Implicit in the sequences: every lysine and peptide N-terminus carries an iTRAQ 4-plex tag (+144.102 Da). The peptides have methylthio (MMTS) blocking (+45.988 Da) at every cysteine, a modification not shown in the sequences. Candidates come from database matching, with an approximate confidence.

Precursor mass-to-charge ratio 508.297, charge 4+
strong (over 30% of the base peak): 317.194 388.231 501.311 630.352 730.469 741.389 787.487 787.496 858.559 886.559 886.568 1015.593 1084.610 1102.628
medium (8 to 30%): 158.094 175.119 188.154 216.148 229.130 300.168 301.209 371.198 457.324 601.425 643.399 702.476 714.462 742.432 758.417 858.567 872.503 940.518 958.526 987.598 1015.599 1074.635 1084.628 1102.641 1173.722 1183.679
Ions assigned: 175.12 y1 +R, 317.19 y3 +AA, 388.23 y4 +A, 501.31 y5 +L, 630.35 y6 +E, 758.42 y7 +Q, 216.15 b1 +A, 601.43 b3 +LK, 730.47 b4 +E, 787.49 b5 +G, 886.56 b6 +V, 1015.60 b7 +E, 1102.64 b8 +S, 158.09 y1-NH3, 229.13 y2-NH3, 300.17 y3-NH3, 371.20 y4-NH3, 741.39 y7-NH3, 1084.63 b8-H2O, 1183.68 b9-H2O, 188.15 a1, 702.48 a4, 858.57 a6, 1074.64 a8
Top candidate: ALKEGVESVAQELAAAR
Probability: 99%
Runners-up: none close
Mods: only the fixed ones
Chemical formula: C82[13C]6H152N24[15N]2O28
Calculated mass: 2029.1411 Da
Intensity explained: 58%
Bonds covered: 13 of 16
From protein: 5-methyltetrahydropteroyltriglutamate--homocysteine methyltransferase (metE, B5ELU7)
Species: Acidithiobacillus ferrooxidans
Measured neutral mass: 2029.159 Da
Order not fixed by the main ion series: L2-K3, V9-A10

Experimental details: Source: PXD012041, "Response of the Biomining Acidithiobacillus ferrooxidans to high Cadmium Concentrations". Material from Acidithiobacillus ferrooxidans ATCC 53993 was analysed. Digestion protease: trypsin. Instrument = TripleTOF 5600.